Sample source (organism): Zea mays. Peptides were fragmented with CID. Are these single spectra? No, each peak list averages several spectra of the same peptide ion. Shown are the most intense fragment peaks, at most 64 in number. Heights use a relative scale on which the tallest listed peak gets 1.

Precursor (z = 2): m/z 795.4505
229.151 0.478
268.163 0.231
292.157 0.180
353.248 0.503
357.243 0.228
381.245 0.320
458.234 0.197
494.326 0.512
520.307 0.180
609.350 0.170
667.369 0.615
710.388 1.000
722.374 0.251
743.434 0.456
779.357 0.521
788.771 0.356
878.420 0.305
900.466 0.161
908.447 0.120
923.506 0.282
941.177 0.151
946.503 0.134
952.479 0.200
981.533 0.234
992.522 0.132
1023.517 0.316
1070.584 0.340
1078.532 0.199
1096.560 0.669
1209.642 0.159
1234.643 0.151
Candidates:
  LGPLIDGSGLFYKPL (confidence 99%)
Bond coverage: 9 of 14
Annotated peaks: y2 (229.151); b3 (268.163); int(YK) (292.157); a4 (353.248); y3 (357.243); b4 (381.245); b5 (494.326); y4 (520.307); b6 (609.350); y5 (667.369); y13++ (710.388); b10 (923.506); y9 (981.533); b11 (1070.584); y10-H2O (1078.532); y10 (1096.560); y11 (1209.642)